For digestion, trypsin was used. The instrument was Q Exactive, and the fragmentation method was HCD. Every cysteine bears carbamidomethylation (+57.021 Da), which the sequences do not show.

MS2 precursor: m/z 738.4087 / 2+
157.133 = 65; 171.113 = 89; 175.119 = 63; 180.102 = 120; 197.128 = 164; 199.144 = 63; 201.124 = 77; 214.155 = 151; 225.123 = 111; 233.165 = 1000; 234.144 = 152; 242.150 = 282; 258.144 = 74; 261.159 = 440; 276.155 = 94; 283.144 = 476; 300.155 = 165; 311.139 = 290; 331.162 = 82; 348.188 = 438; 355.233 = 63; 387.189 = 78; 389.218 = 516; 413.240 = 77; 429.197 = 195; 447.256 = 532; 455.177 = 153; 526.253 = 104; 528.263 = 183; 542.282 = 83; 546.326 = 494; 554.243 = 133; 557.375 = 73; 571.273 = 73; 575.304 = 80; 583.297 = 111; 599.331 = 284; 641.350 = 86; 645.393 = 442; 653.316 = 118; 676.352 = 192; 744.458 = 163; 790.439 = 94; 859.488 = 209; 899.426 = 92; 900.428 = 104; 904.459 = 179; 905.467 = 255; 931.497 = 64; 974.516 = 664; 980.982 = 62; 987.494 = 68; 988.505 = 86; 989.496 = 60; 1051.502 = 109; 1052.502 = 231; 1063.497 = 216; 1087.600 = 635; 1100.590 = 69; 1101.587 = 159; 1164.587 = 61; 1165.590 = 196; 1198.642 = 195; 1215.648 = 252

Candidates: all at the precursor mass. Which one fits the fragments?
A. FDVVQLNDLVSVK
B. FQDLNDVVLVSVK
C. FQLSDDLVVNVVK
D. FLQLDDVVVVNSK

D, which is FLQLDDVVVVNSK. Matched b and y ions: 0 for A, 0 for B, 2 for C and 12 for D.

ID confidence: 0.99
Peak labels:
y2 +SK	234.144
y3 +N	348.188
y4 +V	447.256
y5 +V	546.326
y6 +V	645.393
y7 +V	744.458
y8 +D	859.488
y9 +D	974.516
y10 +L	1087.600
y11 +Q	1215.648
b2 +FL	261.159
b3 +Q	389.218
y3-NH3	331.162
y11-NH3	1198.642
a2	233.165
internal-VV	199.144
internal-LQ-CO	214.155
internal-LQ	242.150
internal-LQL	355.233
internal-DVVV	413.240
internal-DDVV	429.197